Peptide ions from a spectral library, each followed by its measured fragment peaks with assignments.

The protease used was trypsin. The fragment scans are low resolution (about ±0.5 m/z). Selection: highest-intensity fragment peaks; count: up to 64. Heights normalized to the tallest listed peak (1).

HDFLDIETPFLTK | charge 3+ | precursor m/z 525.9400
513.94 | 1.000
628.45 | 0.799 b5
466.07 | 0.571
514.76 | 0.424
520.07 | 0.401 parent-H2O+++
741.54 | 0.394 b6
508.50 | 0.358 y4
818.61 | 0.353
629.35 | 0.336 b5 13C
400.45 | 0.328 b3
817.51 | 0.326
486.41 | 0.296 b8++
605.49 | 0.281 y5
706.57 | 0.263 y6
664.70 | 0.208
480.46 | 0.193
697.62 | 0.180
409.39 | 0.168 y7-H2O++
742.45 | 0.160 b6 13C
474.85 | 0.153 y8++
303.39 | 0.150 y5++
627.79 | 0.150
314.85 | 0.140 b5++
353.93 | 0.140 y6++
345.35 | 0.128
835.72 | 0.113 y7
533.40 | 0.110
499.89 | 0.108
371.50 | 0.098 b6++
418.45 | 0.098 y7++
492.16 | 0.098
871.53 | 0.095
490.75 | 0.093
712.29 | 0.093
435.42 | 0.090
498.45 | 0.088
509.41 | 0.088 y4 13C
248.27 | 0.085 y2
591.70 | 0.085
304.34 | 0.083
731.33 | 0.083
283.88 | 0.075
515.86 | 0.070
666.38 | 0.070
819.63 | 0.070
436.46 | 0.068
461.07 | 0.068
358.17 | 0.065
449.42 | 0.065
707.57 | 0.063 y6 13C
456.78 | 0.060
630.28 | 0.060
716.49 | 0.060
717.66 | 0.060
301.34 | 0.058
517.21 | 0.058
253.26 | 0.055 b2
481.30 | 0.055
510.23 | 0.055
641.44 | 0.055
865.39 | 0.055
201.06 | 0.053
417.31 | 0.053
429.10 | 0.053
Assignment confidence: 99%